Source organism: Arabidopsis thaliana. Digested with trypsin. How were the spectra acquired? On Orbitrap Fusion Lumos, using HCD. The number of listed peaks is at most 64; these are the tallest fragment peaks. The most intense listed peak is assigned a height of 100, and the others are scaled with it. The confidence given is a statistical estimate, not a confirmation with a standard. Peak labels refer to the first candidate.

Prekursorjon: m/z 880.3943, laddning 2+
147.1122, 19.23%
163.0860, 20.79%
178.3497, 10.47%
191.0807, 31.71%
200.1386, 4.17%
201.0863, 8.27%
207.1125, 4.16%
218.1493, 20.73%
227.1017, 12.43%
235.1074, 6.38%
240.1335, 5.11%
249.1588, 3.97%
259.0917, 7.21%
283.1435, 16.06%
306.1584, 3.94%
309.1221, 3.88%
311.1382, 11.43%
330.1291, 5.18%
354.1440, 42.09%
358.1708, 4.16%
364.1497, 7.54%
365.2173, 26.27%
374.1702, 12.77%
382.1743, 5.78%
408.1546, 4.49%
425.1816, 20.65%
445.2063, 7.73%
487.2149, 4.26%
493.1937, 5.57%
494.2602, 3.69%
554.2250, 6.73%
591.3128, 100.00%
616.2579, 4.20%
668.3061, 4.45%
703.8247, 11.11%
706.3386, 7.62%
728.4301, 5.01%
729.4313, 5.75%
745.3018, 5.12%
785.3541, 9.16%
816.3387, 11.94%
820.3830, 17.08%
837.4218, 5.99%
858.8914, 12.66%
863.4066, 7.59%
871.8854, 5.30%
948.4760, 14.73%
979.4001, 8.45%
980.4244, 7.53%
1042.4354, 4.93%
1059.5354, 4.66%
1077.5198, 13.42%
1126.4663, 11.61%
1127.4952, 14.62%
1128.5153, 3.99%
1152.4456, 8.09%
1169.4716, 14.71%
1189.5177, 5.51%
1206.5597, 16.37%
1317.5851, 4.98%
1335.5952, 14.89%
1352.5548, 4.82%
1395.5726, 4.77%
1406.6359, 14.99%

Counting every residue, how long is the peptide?
Residues: 14.

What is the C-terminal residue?
It is lysine (K).

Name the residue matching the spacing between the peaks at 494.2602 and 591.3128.
Gap of 97.0526 observed, consistent with residue mass 97.0528 for proline (P).

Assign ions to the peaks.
{"y1": 147.1122, "y2": 218.1493, "y3": 365.2173, "y4": 494.2602, "y5": 591.3128, "y6": 706.3386, "y7": 820.3830, "y8": 948.4760, "y9": 1077.5198, "y10": 1206.5597, "y11": 1335.5952, "y11 2+": 668.3061, "y12": 1406.6359, "y12 2+": 703.8247, "y13 2+": 785.3541, "b1": 191.0807, "b2": 354.1440, "b3": 425.1816, "b4": 554.2250, "b9": 1169.4716, "b11": 1395.5726, "y2-H2O": 200.1386, "y11-H2O": 1317.5851, "b9-NH3": 1152.4456, "a1": 163.0860, "p-NH3 2+": 871.8854, "int. AE": 201.0863, "int. YA-CO": 207.1125, "int. PE": 227.1017, "int. YA": 235.1074, "int. EE": 259.0917, "int. AEE": 330.1291, "int. KND": 358.1708, "int. YAE": 364.1497, "int. PEF": 374.1702, "int. PEFA": 445.2063, "int. EKND": 487.2149, "int. YAEE": 493.1937}

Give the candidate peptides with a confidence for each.
(+43.01)-FYAEEEKNDPEFAK, 0.85

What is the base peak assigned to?
It is y5 at m/z 591.3128: the last 5 residues (PEFAK), charge 1+.

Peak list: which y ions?
y1, y2, y3, y4, y5, y6, y7, y8, y9, y10, y11, y12 and y13.

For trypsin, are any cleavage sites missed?
The chain stayed uncut after K7, which makes 1.